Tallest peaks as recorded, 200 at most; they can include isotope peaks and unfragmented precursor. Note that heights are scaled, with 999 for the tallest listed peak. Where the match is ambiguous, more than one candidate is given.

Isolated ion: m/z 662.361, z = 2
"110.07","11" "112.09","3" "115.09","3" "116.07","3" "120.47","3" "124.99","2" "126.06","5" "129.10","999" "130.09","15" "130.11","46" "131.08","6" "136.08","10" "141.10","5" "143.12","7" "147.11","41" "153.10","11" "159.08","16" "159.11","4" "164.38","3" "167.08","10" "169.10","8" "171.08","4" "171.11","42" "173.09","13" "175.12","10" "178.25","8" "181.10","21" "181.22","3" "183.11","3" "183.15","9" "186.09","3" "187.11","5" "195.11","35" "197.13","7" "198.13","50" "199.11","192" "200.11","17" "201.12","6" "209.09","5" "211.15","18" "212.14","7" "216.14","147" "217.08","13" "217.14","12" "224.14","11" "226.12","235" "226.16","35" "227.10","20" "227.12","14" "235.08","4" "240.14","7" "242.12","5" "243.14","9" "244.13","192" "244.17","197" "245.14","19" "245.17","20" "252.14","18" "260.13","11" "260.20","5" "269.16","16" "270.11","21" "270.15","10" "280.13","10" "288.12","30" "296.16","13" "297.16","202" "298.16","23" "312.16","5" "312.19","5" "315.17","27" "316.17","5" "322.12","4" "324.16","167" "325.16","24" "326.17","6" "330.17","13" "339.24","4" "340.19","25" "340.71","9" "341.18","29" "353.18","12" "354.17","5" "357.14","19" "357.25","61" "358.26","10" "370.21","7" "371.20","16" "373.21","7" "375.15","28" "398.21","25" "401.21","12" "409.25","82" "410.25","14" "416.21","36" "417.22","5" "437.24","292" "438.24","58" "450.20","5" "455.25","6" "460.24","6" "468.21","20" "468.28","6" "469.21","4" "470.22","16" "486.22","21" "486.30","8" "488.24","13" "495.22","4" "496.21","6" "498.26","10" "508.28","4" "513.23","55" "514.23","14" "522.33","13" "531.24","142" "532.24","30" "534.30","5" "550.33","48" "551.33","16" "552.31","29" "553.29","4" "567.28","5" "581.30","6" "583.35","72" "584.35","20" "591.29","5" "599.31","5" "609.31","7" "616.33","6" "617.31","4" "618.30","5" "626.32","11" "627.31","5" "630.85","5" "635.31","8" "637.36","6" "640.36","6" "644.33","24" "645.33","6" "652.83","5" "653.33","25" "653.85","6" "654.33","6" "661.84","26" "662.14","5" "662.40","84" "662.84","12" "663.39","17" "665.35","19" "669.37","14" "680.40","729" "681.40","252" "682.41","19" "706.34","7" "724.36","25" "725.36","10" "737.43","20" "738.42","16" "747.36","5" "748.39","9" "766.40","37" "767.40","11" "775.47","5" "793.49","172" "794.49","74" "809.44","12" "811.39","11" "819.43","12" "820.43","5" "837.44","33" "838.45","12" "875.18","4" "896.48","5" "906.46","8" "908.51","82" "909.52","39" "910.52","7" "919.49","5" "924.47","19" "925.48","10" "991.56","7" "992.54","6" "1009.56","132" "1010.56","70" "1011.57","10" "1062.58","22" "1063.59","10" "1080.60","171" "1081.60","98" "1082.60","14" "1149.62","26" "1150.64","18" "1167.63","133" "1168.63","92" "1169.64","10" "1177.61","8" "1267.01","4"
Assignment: (+57.02)-VSATDLPPELPK
Certainty: likely
Peak labels: {"129.10": "a1", "130.09": "y1-NH3", "130.11": "a1 isotope", "131.08": "internal-SA-CO", "147.11": "y1", "159.08": "internal-SA", "173.09": "internal-AT", "183.15": "internal-LP-CO", "195.11": "internal-PP", "211.15": "internal-LP", "216.14": "a2", "217.08": "internal-TD", "217.14": "a2 isotope", "226.12": "b2-H2O", "226.16": "y2-H2O", "227.12": "b2-H2O isotope", "242.12": "internal-SAT-H2O", "243.14": "internal-EL", "244.13": "b2", "244.17": "y2", "245.14": "b2 isotope", "245.17": "y2 isotope", "260.13": "internal-SAT", "270.11": "internal-ATD-H2O", "288.12": "internal-ATD", "297.16": "b3-H2O", "298.16": "b3-H2O isotope", "312.16": "internal-TDL-H2O", "315.17": "b3", "316.17": "b3 isotope", "324.16": "internal-PPE", "325.16": "internal-PPE isotope", "326.17": "internal-DLP", "330.17": "internal-TDL", "339.24": "y3-H2O", "340.19": "internal-PEL", "340.71": "y6++", "357.25": "y3", "358.26": "y3 isotope", "375.15": "internal-SATD", "398.21": "b4-H2O", "401.21": "internal-ATDL", "416.21": "b4", "417.22": "b4 isotope", "437.24": "internal-LPPE", "438.24": "internal-LPPE isotope", "468.28": "y4-H2O", "486.30": "y4", "513.23": "b5-H2O", "514.23": "b5-H2O isotope", "531.24": "b5", "532.24": "b5 isotope", "534.30": "internal-PPELP", "583.35": "y5", "584.35": "y5 isotope", "616.33": "a6", "626.32": "b6-H2O", "644.33": "b6", "645.33": "b6 isotope", "653.85": "p-NH3++", "680.40": "y6", "681.40": "y6 isotope", "682.41": "y6 2nd isotope", "775.47": "y7-H2O", "793.49": "y7", "794.49": "y7 isotope", "908.51": "y8", "909.52": "y8 isotope", "910.52": "y8 2nd isotope", "991.56": "y9-H2O", "992.54": "y9-NH3", "1009.56": "y9", "1010.56": "y9 isotope", "1011.57": "y9 2nd isotope", "1062.58": "y10-H2O", "1063.59": "y10-H2O isotope", "1080.60": "y10", "1081.60": "y10 isotope", "1082.60": "y10 2nd isotope", "1149.62": "y11-H2O", "1150.64": "y11-H2O isotope", "1167.63": "y11", "1168.63": "y11 isotope", "1169.64": "y11 2nd isotope", "1177.61": "b11"}

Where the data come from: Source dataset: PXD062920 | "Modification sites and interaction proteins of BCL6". The sample is from Homo sapiens. The sample: material: BCL6 immunocomplex gel band; extract: BCL6 immunoprecipitation, in-gel trypsin digest; treatment: bait: BCL6. Enzymatic digestion was performed using trypsin. The instrument in this experiment was Orbitrap Fusion Lumos; ions were fragmented by HCD.